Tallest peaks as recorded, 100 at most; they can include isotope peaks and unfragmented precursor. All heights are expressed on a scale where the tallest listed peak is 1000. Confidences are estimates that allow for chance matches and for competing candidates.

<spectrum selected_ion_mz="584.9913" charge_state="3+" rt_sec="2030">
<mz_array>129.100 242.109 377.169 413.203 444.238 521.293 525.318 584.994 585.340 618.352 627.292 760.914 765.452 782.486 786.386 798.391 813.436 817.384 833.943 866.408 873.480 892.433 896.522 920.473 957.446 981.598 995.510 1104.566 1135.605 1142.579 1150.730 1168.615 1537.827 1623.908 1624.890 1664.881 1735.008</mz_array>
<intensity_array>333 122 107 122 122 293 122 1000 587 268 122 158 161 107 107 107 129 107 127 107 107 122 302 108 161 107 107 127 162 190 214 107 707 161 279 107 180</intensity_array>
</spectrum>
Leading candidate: KSPGLKFETFPTSVSK, 0.90
Share of listed intensity explained: 42%
Cleavages seen: 6 of 15
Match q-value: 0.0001
Measured neutral mass: 1751.952 Da
Marked peaks:
  521.293 y5
  584.994 p³⁺
  618.352 y6
  760.914 y14-NH3²⁺
  995.510 y9
  1135.605 b10
  1142.579 y10
  1537.827 y14
  1624.890 y15

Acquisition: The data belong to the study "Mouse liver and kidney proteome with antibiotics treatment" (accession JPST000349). Origin (species): Mus musculus. Experimental condition: material: liver. The proteins underwent trypsin digestion. Recorded on TripleTOF 5600.